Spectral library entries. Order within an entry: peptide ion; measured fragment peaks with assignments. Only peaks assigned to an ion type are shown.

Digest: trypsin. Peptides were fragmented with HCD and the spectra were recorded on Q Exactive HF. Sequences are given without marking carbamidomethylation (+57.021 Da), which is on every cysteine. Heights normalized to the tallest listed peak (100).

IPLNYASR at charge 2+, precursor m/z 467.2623
158.092 4 y1-NH3
175.119 16 y1
183.149 80 a2
211.144 33 b2
245.124 3 y2-NH3
262.150 4 y2
316.160 2 y3-NH3
325.186 14 internal PLN
333.187 12 y3
402.205 8 y7-NH3^2+
410.718 68 y7^2+
458.748 3 precursor-NH3^2+
496.251 23 y4
593.266 7 y5-NH3
610.293 100 y5
706.351 3 y6-NH3
723.377 82 y6
803.403 2 y7-NH3
820.430 56 y7
Confidence: very high, 99%